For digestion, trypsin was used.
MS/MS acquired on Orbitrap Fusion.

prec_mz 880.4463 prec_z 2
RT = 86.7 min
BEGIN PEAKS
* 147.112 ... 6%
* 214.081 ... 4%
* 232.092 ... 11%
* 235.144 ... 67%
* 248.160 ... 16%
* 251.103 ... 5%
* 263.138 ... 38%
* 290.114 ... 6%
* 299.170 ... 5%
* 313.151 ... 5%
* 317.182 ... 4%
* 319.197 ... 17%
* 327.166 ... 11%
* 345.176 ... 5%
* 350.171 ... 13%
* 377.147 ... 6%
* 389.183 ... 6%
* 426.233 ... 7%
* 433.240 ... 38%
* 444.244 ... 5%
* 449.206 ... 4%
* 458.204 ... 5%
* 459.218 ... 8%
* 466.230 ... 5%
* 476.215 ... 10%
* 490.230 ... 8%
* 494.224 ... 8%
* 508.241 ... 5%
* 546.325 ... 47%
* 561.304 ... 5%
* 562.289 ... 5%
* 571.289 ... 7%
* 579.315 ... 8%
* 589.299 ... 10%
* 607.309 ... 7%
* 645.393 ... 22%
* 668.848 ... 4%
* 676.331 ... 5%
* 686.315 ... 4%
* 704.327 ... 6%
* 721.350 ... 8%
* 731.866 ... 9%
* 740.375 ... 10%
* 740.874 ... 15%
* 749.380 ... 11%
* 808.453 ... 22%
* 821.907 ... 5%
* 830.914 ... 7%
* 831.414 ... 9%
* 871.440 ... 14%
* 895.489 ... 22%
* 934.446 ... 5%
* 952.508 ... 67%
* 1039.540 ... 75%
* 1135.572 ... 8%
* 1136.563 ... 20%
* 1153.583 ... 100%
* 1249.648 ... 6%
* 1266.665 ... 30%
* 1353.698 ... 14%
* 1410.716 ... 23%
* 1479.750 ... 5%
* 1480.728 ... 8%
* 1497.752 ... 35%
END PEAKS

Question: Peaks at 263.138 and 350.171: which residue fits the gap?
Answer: Observed difference: 87.033. Matching residue: serine (S). Residue mass: 87.032.

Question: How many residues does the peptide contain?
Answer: Peptide length = 17 residues.

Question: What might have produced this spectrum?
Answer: VYSGSLNSGSYVLNATK
Posterior probability: 0.99
Next best: nothing close

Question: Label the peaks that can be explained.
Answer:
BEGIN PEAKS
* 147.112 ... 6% y1
* 214.081 ... 4% internal SGS-H2O
* 232.092 ... 11% internal SGS
* 235.144 ... 67% a2
* 248.160 ... 16% y2
* 251.103 ... 5% internal YS
* 263.138 ... 38% b2
* 290.114 ... 6% ?
* 299.170 ... 5% internal LNA
* 313.151 ... 5% ?
* 317.182 ... 4% ?
* 319.197 ... 17% y3
* 327.166 ... 11% ?
* 345.176 ... 5% internal SGSL
* 350.171 ... 13% b3
* 377.147 ... 6% ?
* 389.183 ... 6% b4-H2O
* 426.233 ... 7% ?
* 433.240 ... 38% y4
* 444.244 ... 5% ?
* 449.206 ... 4% ?
* 458.204 ... 5% ?
* 459.218 ... 8% ?
* 466.230 ... 5% a5
* 476.215 ... 10% b5-H2O
* 490.230 ... 8% ?
* 494.224 ... 8% b5
* 508.241 ... 5% ?
* 546.325 ... 47% y5
* 561.304 ... 5% ?
* 562.289 ... 5% ?
* 571.289 ... 7% ?
* 579.315 ... 8% a6
* 589.299 ... 10% b6-H2O
* 607.309 ... 7% b6
* 645.393 ... 22% y6
* 668.848 ... 4% ?
* 676.331 ... 5% ?
* 686.315 ... 4% ?
* 704.327 ... 6% b7-NH3
* 721.350 ... 8% b7
* 731.866 ... 9% ?
* 740.375 ... 10% y15-H2O 2+
* 740.874 ... 15% y15-H2O 2+ M+1
* 749.380 ... 11% y15 2+
* 808.453 ... 22% y7
* 821.907 ... 5% y16-H2O 2+
* 830.914 ... 7% y16 2+
* 831.414 ... 9% y16 2+ M+1
* 871.440 ... 14% p-H2O 2+
* 895.489 ... 22% y8
* 934.446 ... 5% ?
* 952.508 ... 67% y9
* 1039.540 ... 75% y10
* 1135.572 ... 8% y11-H2O
* 1136.563 ... 20% y11-NH3
* 1153.583 ... 100% y11
* 1249.648 ... 6% y12-NH3
* 1266.665 ... 30% y12
* 1353.698 ... 14% y13
* 1410.716 ... 23% y14
* 1479.750 ... 5% y15-H2O
* 1480.728 ... 8% y15-NH3
* 1497.752 ... 35% y15
END PEAKS

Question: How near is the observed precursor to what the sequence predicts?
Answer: The m/z should be 880.4467 in theory, so the error is -0.4 ppm.

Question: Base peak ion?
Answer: m/z: 1153.583 | Ion: y11 | Description: the last 11 residues (NSGSYVLNATK), charge 1+

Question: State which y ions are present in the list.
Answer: y1, y2, y3, y4, y5, y6, y7, y8, y9, y10, y11, y12, y13, y14, y15 and y16.

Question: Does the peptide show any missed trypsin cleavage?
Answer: None were missed.